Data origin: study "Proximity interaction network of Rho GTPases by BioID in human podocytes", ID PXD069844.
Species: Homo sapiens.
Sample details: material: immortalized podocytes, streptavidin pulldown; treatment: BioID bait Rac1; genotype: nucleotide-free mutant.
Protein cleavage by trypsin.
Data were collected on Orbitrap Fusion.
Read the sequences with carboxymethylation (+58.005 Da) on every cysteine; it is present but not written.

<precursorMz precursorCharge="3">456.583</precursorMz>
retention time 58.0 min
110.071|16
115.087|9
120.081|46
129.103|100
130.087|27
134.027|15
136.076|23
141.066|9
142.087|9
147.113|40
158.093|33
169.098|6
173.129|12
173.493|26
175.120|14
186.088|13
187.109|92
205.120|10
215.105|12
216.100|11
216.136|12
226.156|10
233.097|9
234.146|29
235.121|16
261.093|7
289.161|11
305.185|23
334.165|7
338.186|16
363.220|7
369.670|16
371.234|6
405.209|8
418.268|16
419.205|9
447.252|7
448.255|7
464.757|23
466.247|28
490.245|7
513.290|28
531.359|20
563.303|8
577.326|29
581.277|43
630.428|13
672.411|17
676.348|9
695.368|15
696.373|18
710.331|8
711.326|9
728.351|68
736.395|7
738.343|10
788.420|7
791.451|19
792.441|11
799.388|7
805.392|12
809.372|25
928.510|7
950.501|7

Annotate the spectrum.
147.113  y1
234.146  y2
305.185  y3
418.268  y4
531.359  y5
630.428  y6
791.451  y7
928.510  y8
464.757  y8 2+
513.290  y9 2+
577.326  y10 2+
215.105  b2
289.161  b5 2+
738.343  b6
369.670  b6 2+
419.205  b7 2+
950.501  b8
129.103  y1-H2O
130.087  y1-NH3
216.136  y2-H2O
187.109  a2
363.220  int(KPH)
110.071  imm H

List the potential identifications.
DVKPHCVLLASK
ID confidence: firm, 99%
Alternative assignments: none in contention